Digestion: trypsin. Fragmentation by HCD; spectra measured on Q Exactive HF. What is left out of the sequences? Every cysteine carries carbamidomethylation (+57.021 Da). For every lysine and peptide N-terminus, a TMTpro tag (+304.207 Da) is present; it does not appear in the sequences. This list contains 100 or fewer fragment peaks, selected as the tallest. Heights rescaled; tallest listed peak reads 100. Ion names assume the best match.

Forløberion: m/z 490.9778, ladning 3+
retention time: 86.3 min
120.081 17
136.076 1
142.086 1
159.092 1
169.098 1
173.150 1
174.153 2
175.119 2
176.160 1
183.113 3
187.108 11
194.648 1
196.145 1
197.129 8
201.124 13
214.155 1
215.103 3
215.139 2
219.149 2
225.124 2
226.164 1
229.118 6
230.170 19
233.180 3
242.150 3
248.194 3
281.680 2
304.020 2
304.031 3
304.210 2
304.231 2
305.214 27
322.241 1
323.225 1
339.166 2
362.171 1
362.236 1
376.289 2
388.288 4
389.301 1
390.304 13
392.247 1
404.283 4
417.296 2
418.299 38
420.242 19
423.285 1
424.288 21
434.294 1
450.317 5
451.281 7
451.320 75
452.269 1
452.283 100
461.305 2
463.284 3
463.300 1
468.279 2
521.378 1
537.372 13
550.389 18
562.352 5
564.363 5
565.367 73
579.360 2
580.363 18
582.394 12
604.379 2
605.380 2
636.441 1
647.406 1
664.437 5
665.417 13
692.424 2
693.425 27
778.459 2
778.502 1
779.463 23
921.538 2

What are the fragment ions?
451.320 -> y1 +K; 226.164 -> y1^2+; 550.389 -> y2 +V; 665.417 -> y3 +D; 778.502 -> y4 +I; 452.283 -> b1 +F; 565.367 -> b2 +L; 693.425 -> b3 +Q; 921.538 -> b5 +ID; 434.294 -> y1-NH3; 647.406 -> y3-H2O; 424.288 -> a1; 537.372 -> a2; 187.108 -> DV-CO internal; 201.124 -> ID-CO internal; 214.155 -> LQ-CO internal; 215.103 -> DV internal; 229.118 -> ID internal; 242.150 -> LQ internal; 120.081 -> immonium F; 305.214 -> whole tag

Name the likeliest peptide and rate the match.
FLQIDVK
Probability correct: 98%

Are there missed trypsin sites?
No site was missed.